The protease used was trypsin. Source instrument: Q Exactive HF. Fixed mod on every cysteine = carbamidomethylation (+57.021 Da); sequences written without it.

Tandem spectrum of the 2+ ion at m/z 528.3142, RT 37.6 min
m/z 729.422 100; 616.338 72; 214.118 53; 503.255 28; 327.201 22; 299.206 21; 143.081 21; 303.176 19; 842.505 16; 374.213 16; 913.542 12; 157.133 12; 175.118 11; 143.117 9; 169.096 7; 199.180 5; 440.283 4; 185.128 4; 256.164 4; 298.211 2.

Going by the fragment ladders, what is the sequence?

The precursor appears at m/z 528.3142 with charge 2+; its neutral mass is 1054.614 Da.

The y series is read from the C-terminus and starts from water plus a proton (19.018):
y1 175.118: +156.100 = R
y2 303.176: +128.058 = Q
y3 374.213: +71.037 = A
y4 503.255: +129.042 = E
y5 616.338: +113.083 = L/I
y6 729.422: +113.084 = L/I
y7 842.505: +113.083 = L/I
y8 913.542: +71.037 = A
Remaining mass between the last y ion and MH+: 142.08 = a mass that would fit A + A

b series | from N-terminus | start H+ (1.007):
b2 143.081: +142.074 = a mass that would fit A + A
b3 214.118: +71.037 = A
b4 327.201: +113.083 = L/I
b5 440.283: +113.082 = L/I

What the steps support is <142.074>ALLLEAQR; they leave the rest open. Leu and Ile weigh the same, so both are written L.

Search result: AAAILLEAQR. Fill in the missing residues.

The gap of 142.074 is AA, calculated 142.074.
Peptide mass: 1054.613 Da (calculated).

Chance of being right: 99%
Peak assignments: 143.081 b2+, 157.133 int AI-CO, 175.118 y1+, 185.128 int AI, 214.118 b3+, 256.164 int AAI, 298.211 int AIL, 299.206 a4+, 303.176 y2+, 327.201 b4+, 374.213 y3+, 440.283 b5+, 503.255 y4+, 616.338 y5+, 729.422 y6+, 842.505 y7+, 913.542 y8+